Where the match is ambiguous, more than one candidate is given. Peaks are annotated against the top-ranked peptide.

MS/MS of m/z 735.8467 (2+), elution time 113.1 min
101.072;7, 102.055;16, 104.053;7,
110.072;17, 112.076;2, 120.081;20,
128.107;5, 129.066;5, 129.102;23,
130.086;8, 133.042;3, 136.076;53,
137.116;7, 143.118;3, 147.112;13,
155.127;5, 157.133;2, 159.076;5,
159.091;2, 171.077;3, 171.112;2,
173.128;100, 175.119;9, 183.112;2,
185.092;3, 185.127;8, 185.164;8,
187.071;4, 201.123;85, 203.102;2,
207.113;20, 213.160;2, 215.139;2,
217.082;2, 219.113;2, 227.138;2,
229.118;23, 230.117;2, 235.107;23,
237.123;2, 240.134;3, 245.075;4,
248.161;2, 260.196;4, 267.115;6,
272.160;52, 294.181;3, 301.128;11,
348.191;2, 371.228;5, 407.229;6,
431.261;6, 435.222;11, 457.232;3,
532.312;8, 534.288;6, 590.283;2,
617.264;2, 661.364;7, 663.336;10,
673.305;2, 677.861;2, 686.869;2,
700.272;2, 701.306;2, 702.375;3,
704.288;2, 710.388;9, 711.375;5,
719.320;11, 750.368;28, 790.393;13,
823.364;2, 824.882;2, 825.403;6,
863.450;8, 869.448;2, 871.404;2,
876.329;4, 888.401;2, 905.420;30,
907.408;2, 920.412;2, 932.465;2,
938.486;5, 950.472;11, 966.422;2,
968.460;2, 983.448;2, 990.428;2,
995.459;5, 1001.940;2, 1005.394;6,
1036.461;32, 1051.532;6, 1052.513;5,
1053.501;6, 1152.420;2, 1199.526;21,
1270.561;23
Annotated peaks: 147.112 y1 +K, 260.196 y2 +L, 431.261 y4 +GN, 532.312 y5 +T, 790.393 y7 +EE, 905.420 y8 +D, 1036.461 y9 +M, 1199.526 y10 +Y, 1270.561 y11 +A, 201.123 b2 +SI, 272.160 b3 +A, 435.222 b4 +Y, 129.102 y1-H2O, 130.086 y1-NH3, 888.401 y8-NH3, 183.112 b2-H2O, 173.128 a2, 407.229 a4, 157.133 int. IA-CO, 159.076 int. TG, 185.127 int. IA, 207.113 int. AY-CO, 217.082 int. DE-CO, 235.107 int. AY, 245.075 int. DE, 348.191 int. IAY, 102.055 immonium E, 104.053 immonium M, 136.076 immonium Y
ID: SIAYMDEETGNLK 99%
Modified residues: none
Theoretical neutral mass: 1469.6708 Da
Share of listed intensity explained: 62%
Bond coverage: 9 of 12
Observed mass: 1469.679 Da
Order not fixed by the main ion series: S1-I2, G10-N11

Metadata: The sample was taken from Homo sapiens. Deep proteomic profiling of 40 formalin-fixed paraffin-embedded breast tumours of three subtypes (oestrogen/progesterone receptor positive, Her2 positive and triple negative) to find subtype-specific protein networks and a predictive protein signature. Each tumour was spiked with a heavy-labelled super-SILAC mix of breast cell lines and fractionated into about six peptide fractions. The super-SILAC mix was also run alone. Sample conditions: material: breast tumour tissue (FFPE) spiked with super-SILAC mix. The method of fragmentation was HCD.